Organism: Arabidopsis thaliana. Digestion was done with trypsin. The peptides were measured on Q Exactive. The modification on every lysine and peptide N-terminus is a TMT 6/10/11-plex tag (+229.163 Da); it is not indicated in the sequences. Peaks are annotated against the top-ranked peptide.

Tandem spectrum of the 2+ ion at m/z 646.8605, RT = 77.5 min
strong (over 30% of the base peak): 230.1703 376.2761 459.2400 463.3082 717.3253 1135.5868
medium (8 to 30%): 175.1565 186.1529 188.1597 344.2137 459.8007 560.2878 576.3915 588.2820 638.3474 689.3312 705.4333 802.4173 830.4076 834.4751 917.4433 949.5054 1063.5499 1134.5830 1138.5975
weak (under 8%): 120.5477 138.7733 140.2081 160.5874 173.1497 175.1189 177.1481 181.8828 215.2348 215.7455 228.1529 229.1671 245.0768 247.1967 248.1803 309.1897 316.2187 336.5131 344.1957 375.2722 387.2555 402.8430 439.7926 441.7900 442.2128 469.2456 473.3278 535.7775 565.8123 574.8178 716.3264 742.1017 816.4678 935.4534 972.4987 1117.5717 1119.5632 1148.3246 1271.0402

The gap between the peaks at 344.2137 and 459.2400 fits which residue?
Here the gap is 115.0263, a match for aspartate (D) with its residue mass of 115.0269.

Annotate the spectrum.
whole tag 230.1703 | int(DE) 245.0768 | a1 316.2187 | b1 344.2137 | y1 376.2761 | b2-NH3 442.2128 | b2 459.2400 | y2 463.3082 | a3 560.2878 | y3 576.3915 | b3 588.2820 | p-NH3(2+) 638.3474 | a4 689.3312 | y4 705.4333 | b4 717.3253 | a5 802.4173 | y5-H2O 816.4678 | b5 830.4076 | y5 834.4751 | b6 917.4433 | y6 949.5054

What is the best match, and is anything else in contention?
NDEELSK (99%)